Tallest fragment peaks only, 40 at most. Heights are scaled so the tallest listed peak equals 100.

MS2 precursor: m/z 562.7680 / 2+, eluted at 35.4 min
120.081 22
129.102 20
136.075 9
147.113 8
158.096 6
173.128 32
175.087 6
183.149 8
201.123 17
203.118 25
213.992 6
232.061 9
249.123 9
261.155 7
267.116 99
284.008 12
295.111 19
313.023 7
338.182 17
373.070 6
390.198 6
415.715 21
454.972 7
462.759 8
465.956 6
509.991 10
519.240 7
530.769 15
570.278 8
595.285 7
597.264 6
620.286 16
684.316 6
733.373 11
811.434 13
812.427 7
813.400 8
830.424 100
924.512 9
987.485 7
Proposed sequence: M[Oxidation]FPLTEENK, confident, 99%
Formula: C49H77N11O17S | Precursor error: -0.5 ppm | Backbone bonds with an ion: 7 of 8 | Protein match: tRNA pseudouridine synthase Pus10 (PUS10, Q3MIT2) | Organism: Homo sapiens | Precursor neutral mass: 1123.521 Da
Peak labels:
- 120.081: imm F
- 129.102: y1-H2O
- 147.113: y1
- 261.155: y2
- 267.116: a2
- 295.111: b2
- 390.198: y3
- 415.715: y7++
- 519.240: y4
- 530.769: precursor-CH4SO++
- 570.278: int PLTEE
- 620.286: y5
- 684.316: int PLTEEN
- 733.373: y6
- 813.400: y7-NH3
- 830.424: y7

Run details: The specimen is from Homo sapiens. The proteins underwent trypsin digestion. Spectra were acquired by HCD fragmentation.